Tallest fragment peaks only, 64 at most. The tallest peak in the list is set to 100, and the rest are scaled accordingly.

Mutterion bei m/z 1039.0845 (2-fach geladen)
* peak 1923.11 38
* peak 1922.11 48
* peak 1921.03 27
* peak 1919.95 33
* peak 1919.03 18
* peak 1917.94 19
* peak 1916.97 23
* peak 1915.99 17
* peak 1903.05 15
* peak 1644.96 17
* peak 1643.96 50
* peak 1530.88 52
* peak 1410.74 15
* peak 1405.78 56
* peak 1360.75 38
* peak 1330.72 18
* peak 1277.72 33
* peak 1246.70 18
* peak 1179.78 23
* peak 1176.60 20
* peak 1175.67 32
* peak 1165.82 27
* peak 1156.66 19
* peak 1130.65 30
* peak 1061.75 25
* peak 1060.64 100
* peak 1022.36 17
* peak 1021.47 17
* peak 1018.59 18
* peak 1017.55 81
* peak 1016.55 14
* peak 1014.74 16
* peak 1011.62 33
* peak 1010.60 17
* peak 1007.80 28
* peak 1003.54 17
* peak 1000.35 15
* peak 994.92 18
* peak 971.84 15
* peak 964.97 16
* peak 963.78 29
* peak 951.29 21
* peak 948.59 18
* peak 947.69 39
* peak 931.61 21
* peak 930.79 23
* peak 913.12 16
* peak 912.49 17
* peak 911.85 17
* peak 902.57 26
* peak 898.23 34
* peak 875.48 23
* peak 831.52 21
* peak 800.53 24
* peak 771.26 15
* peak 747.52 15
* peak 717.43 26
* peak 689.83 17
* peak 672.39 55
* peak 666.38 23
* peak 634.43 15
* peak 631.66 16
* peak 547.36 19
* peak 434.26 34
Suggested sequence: [TMTpro]-ELGLNADLFQPTSLVR
Confidence: 99%
PTMs: a TMTpro tag on the N-terminus | Explained intensity: 50% | Precursor neutral mass: 2076.154 Da
Peak labels:
m/z 434.26: b1
m/z 547.36: b2
m/z 672.39: y6
m/z 717.43: b4
m/z 800.53: y7
m/z 831.52: b5
m/z 902.57: b6
m/z 947.69: y8
m/z 948.59: y8 isotope
m/z 1017.55: b7
m/z 1018.59: b7 isotope
m/z 1060.64: y9
m/z 1061.75: y9 isotope
m/z 1130.65: b8
m/z 1175.67: y10
m/z 1176.60: y10 isotope
m/z 1246.70: y11
m/z 1277.72: b9
m/z 1360.75: y12
m/z 1405.78: b10
m/z 1530.88: y14
m/z 1643.96: y15
m/z 1644.96: y15 isotope
m/z 1903.05: b15

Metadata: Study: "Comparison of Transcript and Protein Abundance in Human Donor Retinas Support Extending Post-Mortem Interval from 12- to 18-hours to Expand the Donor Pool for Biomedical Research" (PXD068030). Organism of origin: Homo sapiens. The sample: material: retina (macular punch inferior to fovea); mixed in multiplex: post-mortem interval 12 h and 18 h, 7 donors; fraction: high pH fraction 29% acetonitrile. Proteins were subjected to digestion with trypsin. The fragmentation method was CID, and the measurements were made on Orbitrap Eclipse. MS2 resolution: low (0.5 m/z tolerance).